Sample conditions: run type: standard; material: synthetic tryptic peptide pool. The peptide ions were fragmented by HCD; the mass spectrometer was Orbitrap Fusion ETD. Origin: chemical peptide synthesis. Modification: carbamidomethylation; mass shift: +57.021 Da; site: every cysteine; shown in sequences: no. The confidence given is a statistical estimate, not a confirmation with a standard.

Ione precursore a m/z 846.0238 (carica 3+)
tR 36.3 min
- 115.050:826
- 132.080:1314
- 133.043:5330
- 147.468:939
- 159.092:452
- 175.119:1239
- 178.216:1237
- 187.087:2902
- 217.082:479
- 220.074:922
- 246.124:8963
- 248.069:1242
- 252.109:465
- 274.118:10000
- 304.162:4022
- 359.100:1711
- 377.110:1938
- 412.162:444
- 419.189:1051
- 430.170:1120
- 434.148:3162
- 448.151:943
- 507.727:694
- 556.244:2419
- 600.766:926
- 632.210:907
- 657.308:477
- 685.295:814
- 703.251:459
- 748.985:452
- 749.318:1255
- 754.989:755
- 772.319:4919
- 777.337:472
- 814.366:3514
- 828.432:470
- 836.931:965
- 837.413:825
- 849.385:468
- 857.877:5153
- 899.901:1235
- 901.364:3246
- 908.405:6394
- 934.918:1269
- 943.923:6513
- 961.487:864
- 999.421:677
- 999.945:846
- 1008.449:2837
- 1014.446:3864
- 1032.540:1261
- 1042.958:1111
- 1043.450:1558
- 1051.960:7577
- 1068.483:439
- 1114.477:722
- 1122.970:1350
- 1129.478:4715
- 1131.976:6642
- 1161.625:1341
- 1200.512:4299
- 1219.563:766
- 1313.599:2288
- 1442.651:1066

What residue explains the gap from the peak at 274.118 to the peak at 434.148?
The observed gap, 160.030, agrees with the residue mass of cysteine (C) with carbamidomethylation, 160.031.

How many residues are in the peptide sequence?
Length: 22 residues.

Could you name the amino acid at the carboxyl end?
That is arginine (R).

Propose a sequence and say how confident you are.
SWCSEATSGQELADLESEHDER
Chance of being right: 99%

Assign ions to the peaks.
274.12 b2; 246.12 a2; 1051.96 y19^2+; 1131.98 y20^2+; 943.92 y17^2+; 908.41 y16^2+; 133.04 immonium C(cam); 857.88 y15^2+; 772.32 y6; 1129.48 y9; 1200.51 y10; 304.16 y2; 1014.45 y8; 814.37 y14^2+; 901.36 y7; 434.15 b3; 1008.45 y18^2+; 556.24 y4; 1313.60 y11; 377.11 internal CSE; 359.10 internal CSE-18; 1043.45 y19-17^2+; 1122.97 y20-18^2+; 934.92 y17-18^2+; 248.07 internal CS; 175.12 y1; 899.90 y16-17^2+; 1042.96 y19-18^2+; 1442.65 y12; 419.19 y3; 448.15 internal CSEA; 600.77 y10^2+; 220.07 internal CS-28; 632.21 b5-18; 999.95 y18-17^2+; 685.30 y5; 754.99 y20^3+; 507.73 y8^2+; 217.08 internal SE; 657.31 y11^2+; 777.34 y13-17^2+; 703.25 b6-18; 159.09 immonium W